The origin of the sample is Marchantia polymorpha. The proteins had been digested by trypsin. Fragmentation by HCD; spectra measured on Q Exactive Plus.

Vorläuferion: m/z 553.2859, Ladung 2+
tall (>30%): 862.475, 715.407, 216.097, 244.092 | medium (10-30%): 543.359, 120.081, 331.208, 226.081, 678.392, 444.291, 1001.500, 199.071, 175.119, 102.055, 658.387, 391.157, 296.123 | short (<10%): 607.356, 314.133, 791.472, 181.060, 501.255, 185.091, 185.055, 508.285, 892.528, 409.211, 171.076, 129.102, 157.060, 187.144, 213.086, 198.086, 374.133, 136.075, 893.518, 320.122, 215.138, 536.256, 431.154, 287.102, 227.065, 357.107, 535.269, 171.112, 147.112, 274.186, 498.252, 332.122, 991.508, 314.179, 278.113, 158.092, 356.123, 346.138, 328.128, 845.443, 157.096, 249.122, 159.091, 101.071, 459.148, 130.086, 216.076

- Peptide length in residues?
  10 residues.

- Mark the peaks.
  y1 +R	175.119
y2 +V	274.186
y3 +G	331.208
y4 +I	444.291
y5 +V	543.359
y6 +D	658.387
y7 +G	715.407
y8 +F	862.475
y9 +E	991.508
b2 +NE	244.092
b3 +F	391.157
y1-NH3	158.092
y3-NH3	314.179
y8-NH3	845.443
b2-H2O	226.081
b2-NH3	227.065
b3-NH3	374.133
b4-NH3	431.154
a2	216.097
int(GV-CO)	129.102
int(GV)	157.096
int(IG)	171.112
int(FGD)	320.122
immonium E	102.055
immonium F	120.081

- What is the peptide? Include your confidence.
  NEFGDVIGVR (prob. 99%)